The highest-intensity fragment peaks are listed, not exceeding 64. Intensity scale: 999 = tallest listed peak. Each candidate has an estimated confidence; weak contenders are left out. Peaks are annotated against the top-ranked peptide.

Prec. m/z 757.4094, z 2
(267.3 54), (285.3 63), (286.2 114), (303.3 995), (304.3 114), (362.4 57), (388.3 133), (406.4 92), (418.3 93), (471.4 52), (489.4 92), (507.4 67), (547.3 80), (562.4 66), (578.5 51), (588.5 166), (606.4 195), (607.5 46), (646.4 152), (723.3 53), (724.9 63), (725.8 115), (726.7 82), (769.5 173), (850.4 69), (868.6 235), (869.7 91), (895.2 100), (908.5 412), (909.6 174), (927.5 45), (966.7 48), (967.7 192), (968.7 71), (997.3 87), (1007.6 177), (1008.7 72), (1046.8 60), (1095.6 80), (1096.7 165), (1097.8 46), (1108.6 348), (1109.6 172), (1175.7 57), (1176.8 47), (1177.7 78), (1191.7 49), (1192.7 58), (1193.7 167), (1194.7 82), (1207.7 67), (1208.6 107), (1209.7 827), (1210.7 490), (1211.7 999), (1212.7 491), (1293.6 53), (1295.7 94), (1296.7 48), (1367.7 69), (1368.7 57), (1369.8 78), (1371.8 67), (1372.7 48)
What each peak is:
y2 303.3
y3 418.3
y4 547.3
y5 646.4
y7 908.5
y8 1007.6
y9 1108.6
b1 406.4
b2 507.4
b3 606.4
b4 769.5
b5 868.6
b6 967.7
b7 1096.7
b8 1211.7
y2-H2O 285.3
y2-NH3 286.2
b2-H2O 489.4
b3-H2O 588.5
b8-H2O 1193.7
a3 578.5
b3 iso1 607.5
b5 iso1 869.7
y7 iso1 909.6
b6 iso1 968.7
y8 iso1 1008.7
b7 iso1 1097.8
y9 iso1 1109.6
b8-H2O iso1 1194.7
b8 iso1 1212.7
Proposed peptide: [iTRAQ8plex]-TTVYVVEDQR
How sure: 99%
Also possible: none
Modifications: an iTRAQ 8-plex tag on the N-terminus
Formula: C59[13C]7H108N17[15N]O22
Calculated mass: 1512.8091 Da
Precursor error: -3.2 ppm
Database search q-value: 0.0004
From protein: Cysteine-rich and transmembrane domain-containing protein 1 (Cystm1, D3ZR95)
Residues whose order the peaks leave open: Q9-R10

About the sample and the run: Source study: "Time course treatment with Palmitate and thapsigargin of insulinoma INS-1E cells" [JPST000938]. Sample species: Rattus rattus. Sample details: material: INS-1E insulinoma cells; strain: INS-1E. The protein sample was treated with trypsin for digestion. The measurements used LTQ Orbitrap Velos as the mass spectrometer and CID for fragmentation. Fragment m/z values are accurate only to about 0.5.